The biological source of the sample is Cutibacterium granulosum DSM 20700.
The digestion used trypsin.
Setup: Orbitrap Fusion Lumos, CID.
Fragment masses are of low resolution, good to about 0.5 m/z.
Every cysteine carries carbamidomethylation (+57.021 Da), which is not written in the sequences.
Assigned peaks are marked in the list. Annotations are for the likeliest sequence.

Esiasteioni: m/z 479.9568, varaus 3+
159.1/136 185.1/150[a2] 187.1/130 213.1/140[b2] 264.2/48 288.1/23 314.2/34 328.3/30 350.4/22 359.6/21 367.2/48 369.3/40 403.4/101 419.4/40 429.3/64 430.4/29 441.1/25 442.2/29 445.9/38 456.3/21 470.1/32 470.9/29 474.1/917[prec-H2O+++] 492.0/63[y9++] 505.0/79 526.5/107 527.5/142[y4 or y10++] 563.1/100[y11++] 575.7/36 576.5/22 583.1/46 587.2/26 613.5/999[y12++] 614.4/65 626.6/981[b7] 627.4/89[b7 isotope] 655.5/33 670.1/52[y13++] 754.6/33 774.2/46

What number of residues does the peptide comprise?
It has 14 residues.

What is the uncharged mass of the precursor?
Using (m/z − 1.00728) × 3, the mass is 1436.849 Da.

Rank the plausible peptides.
#1 VLTAAVALGDVPRR (prob. 0.99)

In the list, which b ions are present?
b2 and b7.

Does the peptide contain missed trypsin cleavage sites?
1 in total, after R13.

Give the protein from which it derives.
DEAD/DEAH box helicase (L860_08395, A0A9X5LST0), residues 64 to 77 (not unique: other genes encoding it, 1).